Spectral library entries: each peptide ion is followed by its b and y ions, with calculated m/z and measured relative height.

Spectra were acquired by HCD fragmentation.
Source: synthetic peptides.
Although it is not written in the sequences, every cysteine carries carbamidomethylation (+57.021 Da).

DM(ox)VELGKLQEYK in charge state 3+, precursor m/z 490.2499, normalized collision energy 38
147.113[699] [y(1)]
263.070[989] [b(2)]
284.142[10] [y(4)++]
310.176[999] [y(2)]
340.684[40] [y(5)++]
362.138[120] [b(3)]
404.732[120] [y(6)++]
433.243[300] [y(7)++]
439.219[240] [y(3)]
489.785[310] [y(8)++]
491.181[50] [b(4)]
554.306[140] [y(9)++]
567.277[400] [y(4)]
580.287[20] [b(10)++]
603.840[70] [y(10)++]
680.361[739] [y(5)]
808.456[120] [y(6)]
865.478[609] [y(7)]
978.562[260] [y(8)]
1107.604[60] [y(9)]

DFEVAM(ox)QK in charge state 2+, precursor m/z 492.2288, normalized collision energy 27
147.113[20] [y(1)]
247.126[10] [y(4)++]
263.103[599] [b(2)]
275.171[90] [y(2)]
392.145[410] [b(3)]
422.207[180] [y(3)]
434.715[30] [y(7)++]
491.214[50] [b(4)]
493.244[729] [y(4)]
562.251[10] [b(5)]
592.312[799] [y(5)]
721.355[999] [y(6)]

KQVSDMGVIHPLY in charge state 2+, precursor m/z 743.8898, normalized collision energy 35
182.081[193] [y(1)]
257.161[226] [b(2)]
295.165[419] [y(2)]
356.229[306] [b(3)]
392.218[999] [y(3)]
443.261[48] [b(4)]
529.277[370] [y(4)]
548.284[242] [b(10)++]
558.288[145] [b(5)]
596.811[64] [b(11)++]
642.361[64] [y(5)]
689.329[97] [b(6)]
746.350[145] [b(7)]
798.451[97] [y(7)]
845.419[419] [b(8)]
929.491[113] [y(8)]
958.503[548] [b(9)]
1044.518[81] [y(9)]
1095.562[500] [b(10)]
1131.550[209] [y(10)]
1230.619[177] [y(11)]

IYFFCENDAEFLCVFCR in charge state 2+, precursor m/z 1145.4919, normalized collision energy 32
175.119[150] [y(1)]
277.155[999] [b(2)]
335.150[280] [y(2)]
424.223[430] [b(3)]
482.218[649] [y(3)]
571.292[50] [b(4)]
581.286[320] [y(4)]
731.322[30] [b(5)]
741.317[729] [y(5)]
854.401[450] [y(6)]
860.365[40] [b(6)]
1001.470[549] [y(7)]
1089.435[30] [b(8)]
1130.512[340] [y(8)]
1160.472[20] [b(9)]
1201.549[390] [y(9)]
1289.514[20] [b(10)]
1316.576[210] [y(10)]
1430.619[220] [y(11)]
1559.662[130] [y(12)]
1719.692[80] [y(13)]
1866.761[30] [y(14)]

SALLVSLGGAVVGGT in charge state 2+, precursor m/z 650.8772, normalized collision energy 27
120.066[270] [y(1)]
159.076[330] [b(2)]
177.087[220] [y(2)]
234.108[80] [y(3)]
272.160[999] [b(3)]
333.177[400] [y(4)]
385.245[849] [b(4)]
432.245[70] [y(5)]
484.313[529] [b(5)]
503.282[60] [y(6)]
560.304[80] [y(7)]
571.345[150] [b(6)]
617.325[150] [y(8)]
684.429[60] [b(7)]
730.409[90] [y(9)]
741.451[80] [b(8)]
798.472[60] [b(9)]
817.441[470] [y(10)]
869.509[250] [b(10)]
916.510[110] [y(11)]
968.578[220] [b(11)]
1067.646[80] [b(12)]
1124.667[60] [b(13)]

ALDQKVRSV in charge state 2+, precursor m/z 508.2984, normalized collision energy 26
118.086[82] [y(1)]
185.128[408] [b(2)]
205.118[61] [y(2)]
300.155[184] [b(3)]
358.724[326] [y(6)++]
361.219[347] [y(3)]
406.243[204] [b(7)++]
416.238[999] [y(7)++]
428.214[102] [b(4)]
449.759[102] [b(8)++]
460.288[510] [y(4)]
472.780[367] [y(8)++]
588.383[449] [y(5)]
655.377[163] [b(6)]
716.441[326] [y(6)]
811.478[41] [b(7)]
831.468[897] [y(7)]

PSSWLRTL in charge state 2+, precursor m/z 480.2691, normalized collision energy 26
132.102[210] [y(1)]
185.092[300] [b(2)]
233.150[50] [y(2)]
272.124[70] [b(3)]
364.198[70] [b(6)++]
389.251[130] [y(3)]
414.722[110] [b(7)++]
458.203[40] [b(4)]
502.335[230] [y(4)]
688.414[260] [y(5)]
727.389[100] [b(6)]
775.446[929] [y(6)]
828.436[70] [b(7)]
862.478[999] [y(7)]

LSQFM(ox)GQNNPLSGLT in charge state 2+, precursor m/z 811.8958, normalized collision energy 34
120.066[160] [y(1)]
201.123[160] [b(2)]
233.150[240] [y(2)]
329.182[210] [b(3)]
377.203[90] [y(4)]
476.250[230] [b(4)]
490.287[20] [y(5)]
587.340[340] [y(6)]
623.286[340] [b(5)]
680.307[60] [b(6)]
808.366[220] [b(7)]
922.409[170] [b(8)]
1036.452[999] [b(9)]

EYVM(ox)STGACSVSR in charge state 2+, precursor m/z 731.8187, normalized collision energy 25
175.119[50] [y(1)]
262.151[210] [y(2)]
293.113[400] [b(2)]
361.219[60] [y(3)]
392.182[180] [b(3)]
448.251[150] [y(4)]
536.232[330] [y(10)++]
539.217[120] [b(4)]
585.766[539] [y(11)++]
608.282[240] [y(5)]
626.249[30] [b(5)]
667.297[60] [y(12)++]
679.319[180] [y(6)]
727.297[20] [b(6)]
736.341[779] [y(7)]
837.388[470] [y(8)]
855.355[20] [b(8)]
924.420[999] [y(9)]
1015.386[10] [b(9)]
1071.456[599] [y(10)]
1170.524[150] [y(11)]

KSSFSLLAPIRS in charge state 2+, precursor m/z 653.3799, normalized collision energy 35
216.134[200] [b(2)]
262.151[59] [y(2)]
303.166[82] [b(3)]
375.235[12] [y(3)]
385.250[35] [y(7)++]
450.235[71] [b(4)]
472.288[611] [y(4)]
502.300[12] [y(9)++]
537.267[59] [b(5)]
543.325[811] [y(5)]
600.859[59] [b(11)++]
650.351[106] [b(6)]
656.409[881] [y(6)]
763.435[82] [b(7)]
769.493[470] [y(7)]
834.472[82] [b(8)]
856.525[846] [y(8)]
1003.594[411] [y(9)]
1044.609[24] [b(10)]
1090.625[787] [y(10)]
1177.658[999] [y(11)]

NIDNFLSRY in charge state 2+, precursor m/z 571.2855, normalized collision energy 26
182.081[20] [y(1)]
228.134[220] [b(2)]
338.182[40] [y(2)]
343.161[60] [b(3)]
425.214[140] [y(3)]
457.204[20] [b(4)]
480.749[20] [b(8)++]
514.264[20] [y(8)++]
538.298[180] [y(4)]
604.273[50] [b(5)]
685.367[110] [y(5)]
799.410[200] [y(6)]
914.437[999] [y(7)]
960.490[10] [b(8)]
1027.521[20] [y(8)]